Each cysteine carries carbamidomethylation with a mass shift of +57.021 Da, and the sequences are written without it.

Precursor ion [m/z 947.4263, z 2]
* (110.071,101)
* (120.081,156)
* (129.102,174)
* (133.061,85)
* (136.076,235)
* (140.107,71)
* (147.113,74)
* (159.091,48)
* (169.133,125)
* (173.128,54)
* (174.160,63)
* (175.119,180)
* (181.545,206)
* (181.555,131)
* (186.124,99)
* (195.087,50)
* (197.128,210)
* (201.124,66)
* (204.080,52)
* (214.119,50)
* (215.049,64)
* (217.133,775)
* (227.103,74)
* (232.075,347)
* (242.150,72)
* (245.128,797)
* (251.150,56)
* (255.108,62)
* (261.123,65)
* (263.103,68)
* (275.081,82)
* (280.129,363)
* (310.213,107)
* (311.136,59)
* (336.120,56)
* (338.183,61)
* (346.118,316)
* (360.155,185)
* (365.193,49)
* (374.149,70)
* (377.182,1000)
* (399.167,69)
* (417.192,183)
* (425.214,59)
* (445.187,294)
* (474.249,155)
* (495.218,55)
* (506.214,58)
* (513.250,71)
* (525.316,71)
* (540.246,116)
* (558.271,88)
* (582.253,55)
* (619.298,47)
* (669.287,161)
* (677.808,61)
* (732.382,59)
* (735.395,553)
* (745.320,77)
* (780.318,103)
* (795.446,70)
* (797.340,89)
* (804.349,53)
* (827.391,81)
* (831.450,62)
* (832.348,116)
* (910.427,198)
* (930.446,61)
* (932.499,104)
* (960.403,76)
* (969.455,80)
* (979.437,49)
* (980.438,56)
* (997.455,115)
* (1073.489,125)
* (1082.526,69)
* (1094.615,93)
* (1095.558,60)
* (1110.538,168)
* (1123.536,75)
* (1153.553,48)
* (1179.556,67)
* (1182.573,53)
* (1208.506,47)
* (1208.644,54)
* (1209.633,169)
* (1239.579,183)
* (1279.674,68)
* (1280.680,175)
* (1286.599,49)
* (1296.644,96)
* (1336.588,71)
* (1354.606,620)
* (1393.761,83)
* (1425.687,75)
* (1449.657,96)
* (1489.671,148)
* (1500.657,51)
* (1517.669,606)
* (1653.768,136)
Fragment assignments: 110.07 imm(H); 120.08 imm(F); 133.06 y1; 136.08 imm(Y); 186.12 int(NV-CO); 204.08 a2; 214.12 int(NV); 217.13 int(PF-CO); 232.08 b2; 242.15 int(LQ); 245.13 int(PF); 251.15 int(HL); 261.12 int(YP); 263.10 y2-NH3; 275.08 int(CN); 280.13 y2; 338.18 int(SHL); 346.12 b3; 360.16 y3-NH3; 374.15 int(CNV); 377.18 y3; 417.19 a4; 425.21 int(SSHL); 445.19 b4; 495.22 int(HLED); 540.25 y4; 558.27 b5; 669.29 b12-NH3 2+; 677.81 b12 2+; 969.46 a9; 979.44 b9-H2O; 980.44 b9-H2O M+1; 997.46 b9; 1110.54 b10; 1239.58 b11; 1336.59 y11; 1354.61 b12; 1449.66 y12; 1489.67 a13; 1517.67 b13
Match: ACNVLQSSHLEDYPFN
Probability: 0.99
Modified residues: only the fixed ones | Molecular formula: C82H120N22O28S | Mass error: +0.9 ppm | Bonds covered: 11 of 15 | Taxon: Homo sapiens

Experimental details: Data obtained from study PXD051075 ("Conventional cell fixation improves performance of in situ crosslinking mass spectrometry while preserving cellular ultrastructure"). Species listed for the study: Escherichia coli and Homo sapiens. Sample conditions: strain: A549; material: cells; treatment: no fixation; dose: 1 mM labeling reagent; time: 30 min labeling; medium: Ham's F-12K with 10% FBS. The digesting enzyme was trypsin. Spectra were recorded on Orbitrap Eclipse using HCD fragmentation.